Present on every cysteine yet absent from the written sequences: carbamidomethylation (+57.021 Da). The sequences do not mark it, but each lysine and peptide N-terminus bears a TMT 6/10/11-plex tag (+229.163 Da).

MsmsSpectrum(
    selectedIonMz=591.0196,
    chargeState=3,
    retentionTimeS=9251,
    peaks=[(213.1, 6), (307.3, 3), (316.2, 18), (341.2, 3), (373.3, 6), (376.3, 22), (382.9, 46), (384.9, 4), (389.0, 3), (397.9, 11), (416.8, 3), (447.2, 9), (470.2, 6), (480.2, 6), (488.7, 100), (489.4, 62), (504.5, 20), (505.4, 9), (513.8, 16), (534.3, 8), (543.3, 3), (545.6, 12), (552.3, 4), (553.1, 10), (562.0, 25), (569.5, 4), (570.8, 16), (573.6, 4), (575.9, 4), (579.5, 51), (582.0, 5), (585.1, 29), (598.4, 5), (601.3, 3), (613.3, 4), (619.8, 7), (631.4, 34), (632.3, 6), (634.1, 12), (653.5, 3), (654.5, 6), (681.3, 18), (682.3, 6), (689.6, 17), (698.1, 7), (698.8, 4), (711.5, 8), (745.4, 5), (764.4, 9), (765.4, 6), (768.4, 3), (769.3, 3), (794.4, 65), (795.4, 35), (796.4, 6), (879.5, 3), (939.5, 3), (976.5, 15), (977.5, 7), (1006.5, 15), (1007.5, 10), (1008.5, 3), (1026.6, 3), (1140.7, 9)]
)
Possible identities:
- LLAALGGNSNPSAK (confidence 0.99)
Mods: only the fixed ones
Molecular formula: C72[13C]8H137N19[15N]2O23
Monoisotopic mass: 1770.0405 Da
Precursor mass error: -2.0 ppm
Share of listed intensity explained: 28%
Precursor neutral mass: 1770.037 Da
Termini: one end was not made by the enzyme
Ions assigned: 376.3 = y1; 447.2 = y2; 534.3 = y3; 631.4 = y4; 316.2 = y4(2+); 745.4 = y5; 373.3 = y5(2+); 416.8 = y6(2+); 598.4 = b4; 711.5 = b5; 939.5 = b8; 1026.6 = b9; 513.8 = b9(2+); 1140.7 = b10; 570.8 = b10(2+); 613.3 = y4-H2O; 562.0 = b10-H2O(2+); 689.6 = b13-H2O(2+); 585.1 = prec-H2O(3+); 632.3 = y4+i

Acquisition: The sample analysed here came from Rattus norvegicus. Enzymatic digestion was performed using trypsin. Spectra from Orbitrap Fusion Lumos, fragmentation method CID. The fragment scans are low resolution (about ±0.5 m/z).